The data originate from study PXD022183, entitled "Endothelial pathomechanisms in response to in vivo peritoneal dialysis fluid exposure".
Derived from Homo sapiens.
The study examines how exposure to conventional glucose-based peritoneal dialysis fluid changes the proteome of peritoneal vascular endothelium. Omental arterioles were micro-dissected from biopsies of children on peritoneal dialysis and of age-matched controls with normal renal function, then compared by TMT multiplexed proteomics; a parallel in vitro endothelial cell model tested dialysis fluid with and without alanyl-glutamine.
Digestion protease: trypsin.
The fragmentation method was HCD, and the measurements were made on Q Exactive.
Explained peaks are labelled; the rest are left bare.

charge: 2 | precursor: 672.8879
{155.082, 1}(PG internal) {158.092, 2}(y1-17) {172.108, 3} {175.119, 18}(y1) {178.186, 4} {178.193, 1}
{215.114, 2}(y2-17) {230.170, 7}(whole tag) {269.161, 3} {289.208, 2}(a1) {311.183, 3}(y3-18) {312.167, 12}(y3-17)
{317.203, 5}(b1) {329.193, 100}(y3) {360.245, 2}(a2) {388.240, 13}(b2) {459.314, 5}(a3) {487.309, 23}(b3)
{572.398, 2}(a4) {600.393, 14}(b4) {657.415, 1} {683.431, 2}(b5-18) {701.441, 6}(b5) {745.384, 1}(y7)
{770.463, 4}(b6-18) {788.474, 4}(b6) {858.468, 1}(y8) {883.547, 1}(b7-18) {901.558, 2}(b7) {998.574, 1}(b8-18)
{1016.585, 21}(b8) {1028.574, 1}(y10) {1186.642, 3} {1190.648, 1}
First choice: [TMT6plex]-SAVITSLDPGR
Estimated probability: 99%
Calculated mass: 1343.7612 Da
Protein: Tenascin-X (TNXB, P22105)
Position in protein: 1114-1124
Organism: Homo sapiens